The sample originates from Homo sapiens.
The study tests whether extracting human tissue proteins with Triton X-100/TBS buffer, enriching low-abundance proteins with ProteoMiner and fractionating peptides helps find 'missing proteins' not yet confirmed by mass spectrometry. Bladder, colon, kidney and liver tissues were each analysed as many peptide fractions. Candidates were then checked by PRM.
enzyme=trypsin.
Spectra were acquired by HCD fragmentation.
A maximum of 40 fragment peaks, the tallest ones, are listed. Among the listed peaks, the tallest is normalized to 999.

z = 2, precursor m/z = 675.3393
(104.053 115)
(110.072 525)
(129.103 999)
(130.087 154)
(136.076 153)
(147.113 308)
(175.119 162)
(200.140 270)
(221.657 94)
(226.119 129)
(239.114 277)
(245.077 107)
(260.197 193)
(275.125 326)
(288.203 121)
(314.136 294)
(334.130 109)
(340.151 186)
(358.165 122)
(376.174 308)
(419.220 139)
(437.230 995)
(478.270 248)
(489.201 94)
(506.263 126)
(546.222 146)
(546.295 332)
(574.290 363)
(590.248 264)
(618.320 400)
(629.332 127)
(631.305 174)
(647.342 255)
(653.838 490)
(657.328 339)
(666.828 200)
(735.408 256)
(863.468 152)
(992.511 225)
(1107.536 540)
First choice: [Carbamyl]-AKDEQSAVSMLK [near certain, 99%]
Mods: carbamylation on the N-terminus | Calculated monoisotopic mass: 1348.6657 Da | Precursor mass error: -1.2 ppm | Explained intensity: 36% | Bond coverage: 8 of 11 | Species: Homo sapiens
What each peak is: {"imm M": 104.05, "y1-18": 129.10, "y1-17": 130.09, "y1": 147.11, "b2-17": 226.12, "y2": 260.20, "y4": 478.27, "y11^2+": 618.32, "parent-17^2+": 666.83, "y7": 735.41, "y8": 863.47, "y9": 992.51, "y10": 1107.54}